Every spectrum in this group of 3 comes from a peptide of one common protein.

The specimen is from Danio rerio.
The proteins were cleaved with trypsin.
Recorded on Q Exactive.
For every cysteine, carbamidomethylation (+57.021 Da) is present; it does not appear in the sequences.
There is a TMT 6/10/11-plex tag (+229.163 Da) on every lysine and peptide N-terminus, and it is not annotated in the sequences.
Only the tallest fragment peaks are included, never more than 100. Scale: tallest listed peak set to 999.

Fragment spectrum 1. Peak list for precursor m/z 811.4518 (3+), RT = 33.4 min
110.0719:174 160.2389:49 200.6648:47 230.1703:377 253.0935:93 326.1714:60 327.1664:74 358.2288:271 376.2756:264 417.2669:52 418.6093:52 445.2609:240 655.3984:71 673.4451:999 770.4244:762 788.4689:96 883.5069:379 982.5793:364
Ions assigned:
376.28  y1
673.45  y4
788.47  y5
358.23  b1
445.26  b2
655.40  b4
770.42  b5
883.51  b6
982.58  b7
417.27  a2
253.09  int. HD
326.17  int. PID
327.17  int. PTQ
110.07  Imm-H
230.17  cleaved tag
Candidates, best first:
- QSPIDIVPTQAQHDPSLK (0.99)

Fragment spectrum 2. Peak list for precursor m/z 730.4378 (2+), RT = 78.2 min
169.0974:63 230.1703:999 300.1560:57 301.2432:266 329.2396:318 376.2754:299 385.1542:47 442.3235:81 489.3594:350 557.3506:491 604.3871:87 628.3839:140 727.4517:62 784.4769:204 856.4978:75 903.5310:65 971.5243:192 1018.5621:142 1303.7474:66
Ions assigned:
376.28  y1
489.36  y2
604.39  y3
903.53  y6
1018.56  y7
329.24  b1
442.32  b2
557.35  b3
628.38  b4
856.50  b6
971.52  b7
301.24  a1
300.16  int. LDA
230.17  cleaved tag
Candidates, best first:
- VLDALDDIK (0.99)

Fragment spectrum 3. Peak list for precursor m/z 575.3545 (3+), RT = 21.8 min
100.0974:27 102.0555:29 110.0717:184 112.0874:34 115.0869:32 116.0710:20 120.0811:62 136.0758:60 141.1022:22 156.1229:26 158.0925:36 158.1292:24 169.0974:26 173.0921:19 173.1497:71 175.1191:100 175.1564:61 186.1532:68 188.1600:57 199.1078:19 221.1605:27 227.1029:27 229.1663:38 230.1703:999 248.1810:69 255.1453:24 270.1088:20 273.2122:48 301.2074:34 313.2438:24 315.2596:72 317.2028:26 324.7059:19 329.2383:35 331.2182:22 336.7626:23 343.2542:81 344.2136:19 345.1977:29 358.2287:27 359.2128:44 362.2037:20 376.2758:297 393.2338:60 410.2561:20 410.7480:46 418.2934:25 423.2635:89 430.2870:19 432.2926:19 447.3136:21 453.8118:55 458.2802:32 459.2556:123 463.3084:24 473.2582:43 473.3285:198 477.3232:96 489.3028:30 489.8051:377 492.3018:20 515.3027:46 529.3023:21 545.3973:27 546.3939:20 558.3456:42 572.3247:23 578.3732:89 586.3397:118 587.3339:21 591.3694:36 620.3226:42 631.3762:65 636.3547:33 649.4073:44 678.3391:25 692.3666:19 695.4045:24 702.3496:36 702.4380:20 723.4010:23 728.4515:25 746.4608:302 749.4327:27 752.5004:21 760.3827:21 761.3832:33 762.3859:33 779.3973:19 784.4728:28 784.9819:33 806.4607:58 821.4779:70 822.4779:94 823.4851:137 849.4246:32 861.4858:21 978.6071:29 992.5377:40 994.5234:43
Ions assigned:
376.28  y1
477.32  y2
578.37  y3
649.41  y4
746.46  y5
861.49  y6
343.25  b1
432.29  b3^2
978.61  b4
489.81  b4^2
728.45  y5-H2O
315.26  a1
636.35  int. KYD
136.08  Imm-Y
230.17  cleaved tag
Candidates, best first:
- LKYDPATTK (0.99)

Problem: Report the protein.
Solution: Carbonic anhydrase (cahz, Q92051).

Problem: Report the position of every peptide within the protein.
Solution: QSPIDIVPTQAQHDPSLK (28-45), LKYDPATTK (49-57), VLDALDDIK (159-167).

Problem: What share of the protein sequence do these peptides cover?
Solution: Sequence coverage: 36/260 residues, 14%.